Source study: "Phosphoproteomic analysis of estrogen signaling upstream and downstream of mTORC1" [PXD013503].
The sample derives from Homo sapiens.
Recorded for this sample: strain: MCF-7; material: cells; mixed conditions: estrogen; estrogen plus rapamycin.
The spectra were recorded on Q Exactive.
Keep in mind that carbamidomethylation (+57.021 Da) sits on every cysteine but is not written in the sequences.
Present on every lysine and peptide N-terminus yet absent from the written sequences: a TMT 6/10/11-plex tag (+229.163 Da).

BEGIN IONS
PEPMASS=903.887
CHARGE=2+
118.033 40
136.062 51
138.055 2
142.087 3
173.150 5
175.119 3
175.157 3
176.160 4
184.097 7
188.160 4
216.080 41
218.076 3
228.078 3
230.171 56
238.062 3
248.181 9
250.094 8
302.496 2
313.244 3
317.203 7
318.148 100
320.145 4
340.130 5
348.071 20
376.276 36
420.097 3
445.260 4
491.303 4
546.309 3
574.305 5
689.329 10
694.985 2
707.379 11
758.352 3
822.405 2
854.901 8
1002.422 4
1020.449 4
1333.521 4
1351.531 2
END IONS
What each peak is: 230.17: whole tag | 317.20: b1 | 376.28: y1 | 445.26: b2 | 491.30: y2 | 546.31: a3 | 574.31: b3 | 689.33: b4 | 707.38: y4 | 758.35: b5-H3PO4 | 822.41: y5 | 854.90: p-H3PO4++ | 1002.42: b7-H3PO4 | 1333.52: b10-H3PO4
Proposed peptides:
1. SQEDS[+79.9663]EDSEDK 0.99
PTMs: phosphorylation on S5
Intensity explained: 32%
Protein match: Nuclear ubiquitous casein and cyclin-dependent kinase substrate 1 (NUCKS1, Q9H1E3)
Position in protein: 54-64
Observed mass: 1805.759 Da